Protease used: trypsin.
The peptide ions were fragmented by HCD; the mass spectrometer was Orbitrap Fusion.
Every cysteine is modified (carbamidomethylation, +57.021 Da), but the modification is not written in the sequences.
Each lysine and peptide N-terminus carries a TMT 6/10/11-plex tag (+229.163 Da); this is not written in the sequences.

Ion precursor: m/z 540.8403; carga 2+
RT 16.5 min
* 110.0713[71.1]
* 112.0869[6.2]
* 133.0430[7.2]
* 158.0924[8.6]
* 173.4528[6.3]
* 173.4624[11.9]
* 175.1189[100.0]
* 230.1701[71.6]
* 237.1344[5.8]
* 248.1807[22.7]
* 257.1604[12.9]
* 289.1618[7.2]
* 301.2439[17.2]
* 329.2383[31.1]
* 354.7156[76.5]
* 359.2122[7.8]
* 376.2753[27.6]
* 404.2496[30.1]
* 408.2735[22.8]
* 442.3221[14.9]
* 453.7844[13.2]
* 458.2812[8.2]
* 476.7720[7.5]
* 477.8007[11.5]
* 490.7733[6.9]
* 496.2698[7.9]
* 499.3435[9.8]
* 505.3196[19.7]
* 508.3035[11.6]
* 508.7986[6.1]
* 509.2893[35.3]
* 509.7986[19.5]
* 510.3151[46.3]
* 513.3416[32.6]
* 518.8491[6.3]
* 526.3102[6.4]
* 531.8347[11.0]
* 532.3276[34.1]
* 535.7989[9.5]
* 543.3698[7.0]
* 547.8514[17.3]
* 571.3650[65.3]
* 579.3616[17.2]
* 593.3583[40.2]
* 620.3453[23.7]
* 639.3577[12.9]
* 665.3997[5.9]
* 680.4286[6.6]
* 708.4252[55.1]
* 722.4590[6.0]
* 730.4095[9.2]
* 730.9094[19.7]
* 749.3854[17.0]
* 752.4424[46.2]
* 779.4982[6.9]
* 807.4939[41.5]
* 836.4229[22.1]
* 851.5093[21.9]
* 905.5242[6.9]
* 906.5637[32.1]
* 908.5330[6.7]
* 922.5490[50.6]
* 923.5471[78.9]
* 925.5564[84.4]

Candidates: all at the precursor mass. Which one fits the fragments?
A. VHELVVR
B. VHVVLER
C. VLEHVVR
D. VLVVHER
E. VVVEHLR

Choice C, VLEHVVR. Count the b and y ions that match: 9 for A, 5 for B, 13 for C, 7 for D and 5 for E.

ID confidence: 0.99
Peak assignments: 110.0713 -> imm. H; 112.0869 -> imm. R-NH3; 158.0924 -> y1-NH3; 175.1189 -> y1; 230.1701 -> cleaved tag; 237.1344 -> internal-HV; 257.1604 -> y2-NH3; 301.2439 -> a1; 329.2383 -> b1; 354.7156 -> b4++; 404.2496 -> b5++; 442.3221 -> b2; 453.7844 -> b6++; 510.3151 -> y4; 531.8347 -> p-H2O++; 532.3276 -> p-NH3++; 543.3698 -> a3; 571.3650 -> b3; 639.3577 -> y5; 680.4286 -> a4; 708.4252 -> b4; 752.4424 -> y6; 779.4982 -> a5; 807.4939 -> b5; 906.5637 -> b6